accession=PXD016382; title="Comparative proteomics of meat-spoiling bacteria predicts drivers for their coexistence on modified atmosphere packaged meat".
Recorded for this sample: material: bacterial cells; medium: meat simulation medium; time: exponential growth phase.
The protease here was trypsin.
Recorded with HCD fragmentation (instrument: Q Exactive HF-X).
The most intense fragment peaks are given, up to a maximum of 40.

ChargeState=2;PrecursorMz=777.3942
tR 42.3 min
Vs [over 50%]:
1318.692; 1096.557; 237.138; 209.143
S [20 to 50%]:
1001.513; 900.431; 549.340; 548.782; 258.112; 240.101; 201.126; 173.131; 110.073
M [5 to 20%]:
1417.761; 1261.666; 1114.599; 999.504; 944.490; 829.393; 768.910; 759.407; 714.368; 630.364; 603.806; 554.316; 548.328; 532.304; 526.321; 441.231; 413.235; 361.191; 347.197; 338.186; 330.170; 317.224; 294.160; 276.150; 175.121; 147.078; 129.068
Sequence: SIEQPVADNYVYR (99%)
Modifications: none | Monoisotopic mass: 1552.7522 Da | Matched intensity: 32% | Protein: Phosphoribosyltransferase family protein (RAK27_13170, A0AAW9JVH8) | Location: 394-406 | Species: Carnobacterium maltaromaticum | Observed mass: 1552.774 Da
Identified fragments:
175.121: y(1)
338.186: y(2)
714.368: y(5)
829.393: y(6)
900.431: y(7)
999.504: y(8)
1096.557: y(9)
548.782: y(9)++
201.126: b(2)
330.170: b(3)
603.806: y(10)-H2O++
173.131: a(2)
Looks chimeric with: HVGFIGGQEGEVIGR (2+), giving b(2) 237.138, b(3) 294.160, b(4) 441.231, b(5) 554.316, y(6) 630.364, y(7) 759.407, y(9) 944.490, y(10) 1001.513, y(11) 1114.599, y(12) 1261.666, y(13) 1318.692, y(14) 1417.761